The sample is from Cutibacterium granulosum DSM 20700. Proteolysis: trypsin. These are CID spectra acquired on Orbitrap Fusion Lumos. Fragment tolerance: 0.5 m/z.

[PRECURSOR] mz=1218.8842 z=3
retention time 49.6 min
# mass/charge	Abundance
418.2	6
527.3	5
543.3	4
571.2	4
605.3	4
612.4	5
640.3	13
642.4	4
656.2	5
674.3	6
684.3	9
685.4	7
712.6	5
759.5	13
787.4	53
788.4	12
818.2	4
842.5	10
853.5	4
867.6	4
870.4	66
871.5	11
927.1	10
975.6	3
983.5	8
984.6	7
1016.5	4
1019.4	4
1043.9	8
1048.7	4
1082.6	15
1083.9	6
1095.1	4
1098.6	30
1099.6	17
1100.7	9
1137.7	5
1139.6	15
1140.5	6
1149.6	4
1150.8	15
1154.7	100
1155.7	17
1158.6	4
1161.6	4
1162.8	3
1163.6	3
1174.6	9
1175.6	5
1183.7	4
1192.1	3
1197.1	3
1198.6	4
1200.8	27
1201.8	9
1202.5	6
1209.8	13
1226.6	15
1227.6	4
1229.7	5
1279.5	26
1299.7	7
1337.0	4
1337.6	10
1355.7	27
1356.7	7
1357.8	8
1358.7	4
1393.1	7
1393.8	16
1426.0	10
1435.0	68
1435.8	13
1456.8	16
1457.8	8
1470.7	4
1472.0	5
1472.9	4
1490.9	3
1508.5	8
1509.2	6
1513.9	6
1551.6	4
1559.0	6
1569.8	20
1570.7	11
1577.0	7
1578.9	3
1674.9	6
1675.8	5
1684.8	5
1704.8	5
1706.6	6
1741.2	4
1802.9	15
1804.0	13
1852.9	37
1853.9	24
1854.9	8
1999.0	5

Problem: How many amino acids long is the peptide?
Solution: 33 residues.

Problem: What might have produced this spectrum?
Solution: MIEEHFPVDMQVSMKPADVDESGPDGEHESGVR, 0.99

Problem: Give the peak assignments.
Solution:
m/z 640.3: b5
m/z 684.3: y6
m/z 759.5: a6
m/z 787.4: b6
m/z 788.4: b6 13C
m/z 870.4: y8
m/z 871.5: y8 13C
m/z 927.1: y18^2+
m/z 983.5: b8
m/z 1082.6: y10
m/z 1098.6: b9
m/z 1099.6: b9 13C
m/z 1139.6: y11
m/z 1140.5: y11 13C
m/z 1149.6: y22^2+
m/z 1150.8: b20^2+
m/z 1226.6: y12
m/z 1227.6: y12 13C
m/z 1229.7: b10
m/z 1279.5: y24^2+
m/z 1337.6: y13-18
m/z 1355.7: y13
m/z 1356.7: y13 13C
m/z 1357.8: b11
m/z 1358.7: b11 13C
m/z 1393.1: b25^2+
m/z 1426.0: y27-18^2+
m/z 1435.0: y27^2+
m/z 1456.8: b12
m/z 1457.8: b12 13C
m/z 1470.7: y14
m/z 1569.8: y15
m/z 1570.7: y15 13C
m/z 1577.0: y29^2+
m/z 1674.9: b14
m/z 1675.8: b14 13C
m/z 1684.8: y16
m/z 1802.9: b15
m/z 1804.0: b15 13C
m/z 1852.9: y18
m/z 1853.9: y18 13C

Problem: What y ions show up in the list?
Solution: y6, y8, y10, y11, y12, y13, y14, y15, y16, y18, y22, y24, y27 and y29.